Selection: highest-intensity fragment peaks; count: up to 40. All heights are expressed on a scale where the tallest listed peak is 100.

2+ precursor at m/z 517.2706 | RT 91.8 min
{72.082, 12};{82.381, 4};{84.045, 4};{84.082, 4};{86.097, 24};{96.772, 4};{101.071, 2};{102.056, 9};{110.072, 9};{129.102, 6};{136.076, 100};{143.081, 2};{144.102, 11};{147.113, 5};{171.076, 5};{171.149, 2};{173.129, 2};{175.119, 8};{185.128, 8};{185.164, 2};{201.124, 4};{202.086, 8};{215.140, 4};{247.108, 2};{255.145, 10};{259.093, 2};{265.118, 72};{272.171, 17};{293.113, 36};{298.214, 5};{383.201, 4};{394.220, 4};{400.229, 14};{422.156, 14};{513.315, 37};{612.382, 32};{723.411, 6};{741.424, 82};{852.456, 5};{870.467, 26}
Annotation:
- 175.12: y1+ +R
- 272.17: y2+ +P
- 400.23: y3+ +Q
- 513.32: y4+ +I
- 612.38: y5+ +V
- 741.42: y6+ +Q(+0.98)
- 870.47: y7+ +E
- 293.11: b2+ +YE
- 422.16: b3+ +Q(+0.98)
- 255.15: y2-NH3+
- 383.20: y3-NH3+
- 852.46: y7-H2O+
- 265.12: a2+
- 259.09: EQ(+0.98) internal
- 72.08: imm. V
- 84.05: imm. E-H2O
- 86.10: imm. L/I
- 101.07: imm. Q
- 102.06: imm. E
- 136.08: imm. Y
Peptide call: YEQ(+0.98)VIQPR
ID confidence: 99%
PTMs: deamidation on Q3
Theoretical neutral mass: 1032.5240 Da
Error: +2.5 ppm
Intensity explained: 84%
Backbone bonds with an ion: 7 of 7
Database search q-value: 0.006

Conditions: The sample: organism: Synechococcus; treatment: cyanophage infection. The peptides result from digestion with trypsin. Instrument used: Q Exactive. Fragmentation used: HCD.